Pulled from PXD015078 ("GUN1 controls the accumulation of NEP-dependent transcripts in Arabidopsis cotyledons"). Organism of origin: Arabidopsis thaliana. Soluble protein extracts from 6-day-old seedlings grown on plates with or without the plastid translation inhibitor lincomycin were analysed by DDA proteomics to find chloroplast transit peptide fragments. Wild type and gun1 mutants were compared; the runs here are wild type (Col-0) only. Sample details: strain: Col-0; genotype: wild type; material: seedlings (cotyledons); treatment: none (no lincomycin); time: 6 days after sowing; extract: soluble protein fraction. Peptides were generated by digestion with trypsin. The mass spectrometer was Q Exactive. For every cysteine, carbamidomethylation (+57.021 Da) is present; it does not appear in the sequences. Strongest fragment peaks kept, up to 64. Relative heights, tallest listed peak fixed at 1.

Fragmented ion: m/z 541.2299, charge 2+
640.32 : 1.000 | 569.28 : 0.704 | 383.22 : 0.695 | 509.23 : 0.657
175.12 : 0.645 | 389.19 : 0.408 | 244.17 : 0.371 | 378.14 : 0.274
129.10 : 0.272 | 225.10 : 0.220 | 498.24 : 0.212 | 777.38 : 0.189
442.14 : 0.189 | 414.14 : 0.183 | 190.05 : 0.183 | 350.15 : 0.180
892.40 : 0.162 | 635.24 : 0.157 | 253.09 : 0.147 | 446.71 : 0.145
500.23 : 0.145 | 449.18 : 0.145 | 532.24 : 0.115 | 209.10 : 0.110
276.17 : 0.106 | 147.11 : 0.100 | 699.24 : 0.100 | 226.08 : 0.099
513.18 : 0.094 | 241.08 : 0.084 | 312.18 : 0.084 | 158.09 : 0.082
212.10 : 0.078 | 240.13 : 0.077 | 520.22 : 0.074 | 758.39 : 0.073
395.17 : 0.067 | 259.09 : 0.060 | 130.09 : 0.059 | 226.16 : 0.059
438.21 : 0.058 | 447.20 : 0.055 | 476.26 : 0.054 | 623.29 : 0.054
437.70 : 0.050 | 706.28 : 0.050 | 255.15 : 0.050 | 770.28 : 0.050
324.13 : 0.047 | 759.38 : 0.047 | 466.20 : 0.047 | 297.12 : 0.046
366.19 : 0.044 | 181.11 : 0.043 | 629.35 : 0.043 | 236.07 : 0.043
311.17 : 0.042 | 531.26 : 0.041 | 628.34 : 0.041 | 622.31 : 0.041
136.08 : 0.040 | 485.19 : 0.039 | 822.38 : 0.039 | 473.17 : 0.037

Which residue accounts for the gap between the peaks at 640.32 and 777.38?
The interval measures 137.06 and matches histidine (H), residue mass 137.06.

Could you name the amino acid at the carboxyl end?
R (arginine).

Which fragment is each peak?
- y1 +R, 175.12
- y2 +H, 312.18
- y3 +A, 383.22
- y4 +D, 498.24
- y5 +A, 569.28
- y6 +A, 640.32
- y7 +H, 777.38
- y7 2+, 389.19
- y8 +D, 892.40
- y8 2+, 446.71
- b1 +[Acetyl]-M[Oxidation], 190.05
- b3 +DH, 442.14
- b4 +A, 513.18
- b6 +AD, 699.24
- b7 +A, 770.28
- y1-NH3, 158.09
- y3-NH3, 366.19
- y6-H2O, 622.31
- y6-NH3, 623.29
- y8-H2O 2+, 437.70
- b2-CH4SO, 241.08
- b3-CH4SO, 378.14
- b4-CH4SO, 449.18
- b5-CH4SO, 520.22
- b6-CH4SO, 635.24
- b7-CH4SO, 706.28
- a3, 414.14
- precursor-CH4SO 2+, 509.23
- int(HA-CO), 181.11
- int(HA), 209.10
- int(DH-CO), 225.10
- int(DH), 253.09
- int(DHA), 324.13
- int(DHAA), 395.17

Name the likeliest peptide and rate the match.
[Acetyl]-M[Oxidation]DHAADAHR
Confidence in the match: confident, 99%
Could also be: nothing close